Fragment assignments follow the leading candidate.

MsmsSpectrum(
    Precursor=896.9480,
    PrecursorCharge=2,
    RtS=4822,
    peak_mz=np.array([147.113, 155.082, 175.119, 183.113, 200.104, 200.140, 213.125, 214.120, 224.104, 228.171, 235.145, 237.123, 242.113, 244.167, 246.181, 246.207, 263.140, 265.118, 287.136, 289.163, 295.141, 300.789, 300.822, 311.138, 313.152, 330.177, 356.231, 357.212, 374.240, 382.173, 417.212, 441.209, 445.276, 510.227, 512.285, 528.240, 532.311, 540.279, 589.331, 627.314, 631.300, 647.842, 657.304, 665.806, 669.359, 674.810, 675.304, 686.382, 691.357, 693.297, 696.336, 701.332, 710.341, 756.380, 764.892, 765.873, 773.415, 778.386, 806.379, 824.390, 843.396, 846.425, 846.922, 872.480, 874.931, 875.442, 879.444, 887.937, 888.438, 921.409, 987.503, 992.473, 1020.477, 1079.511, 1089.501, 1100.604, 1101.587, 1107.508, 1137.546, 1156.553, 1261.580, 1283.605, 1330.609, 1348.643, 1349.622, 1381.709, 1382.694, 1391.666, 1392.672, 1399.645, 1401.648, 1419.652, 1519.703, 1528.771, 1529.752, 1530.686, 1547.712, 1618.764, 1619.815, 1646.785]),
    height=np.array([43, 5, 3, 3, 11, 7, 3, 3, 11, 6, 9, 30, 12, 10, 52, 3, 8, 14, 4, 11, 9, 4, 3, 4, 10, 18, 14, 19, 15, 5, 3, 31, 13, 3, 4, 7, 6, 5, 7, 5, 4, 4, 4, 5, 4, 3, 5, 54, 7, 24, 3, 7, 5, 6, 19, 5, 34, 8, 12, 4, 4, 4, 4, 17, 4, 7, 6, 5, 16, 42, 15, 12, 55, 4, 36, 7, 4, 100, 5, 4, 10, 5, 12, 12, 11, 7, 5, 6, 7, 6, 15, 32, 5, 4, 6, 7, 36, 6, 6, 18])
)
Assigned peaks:
mz,ion
147.113,y1
155.082,internal-PG
200.104,internal-AQ
224.104,internal-SPG-H2O
228.171,y2-H2O
237.123,a2
242.113,internal-SPG
246.181,y2
265.118,b2
287.136,internal-SAQ
311.138,internal-YF
313.152,internal-PGSA
356.231,y3-H2O
357.212,y3-NH3
374.240,y3
441.209,internal-PGSAQ
445.276,y4
510.227,internal-SH(cam)ID
532.311,y5
540.279,internal-PGSAQV
589.331,y6
631.300,b11(2+)
647.842,y12(2+)
665.806,b12-H2O(2+)
669.359,y7-NH3
674.810,b12(2+)
686.382,y7
691.357,y13(2+)
693.297,b5
701.332,b13-H2O(2+)
756.380,y8-NH3
764.892,y14(2+)
773.415,y8
778.386,a6
806.379,b6
846.425,y15(2+)
846.922,y15(2+) iso1
872.480,y9
887.937,precursor-H2O(2+)
888.438,precursor-NH3(2+)
921.409,b7
987.503,y10
1020.477,b8
1079.511,a9
1089.501,b9-H2O
1100.604,y11
1107.508,b9
1261.580,b11
1330.609,b12-H2O
1381.709,y13
1391.666,a13
1392.672,a13 iso1
1401.648,b13-H2O
1419.652,b13
1528.771,y14
1530.686,b14-NH3
1547.712,b14
1646.785,b15
Proposed peptides: {"TYFSH(cam)IDVSPGSAQVK": 0.90}
PTMs: carbamidomethylation on H5
Chemical formula: C80H121N21O26
Theoretical neutral mass: 1791.8792 Da
Mass error: +1.3 ppm
Bonds covered: 15 of 15
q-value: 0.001
Measured neutral mass: 1791.881 Da
Order not fixed by the main ion series: none

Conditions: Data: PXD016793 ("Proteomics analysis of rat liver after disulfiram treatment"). Sample origin: Rattus norvegicus. Experimental condition: strain: Sprague-Dawley; material: liver; treatment: disulfiram; dose: 100 mg/kg body weight; medium: standard diet; time: 12 weeks. The proteins had been digested by trypsin. The fragmentation method was HCD, and the measurements were made on Q Exactive.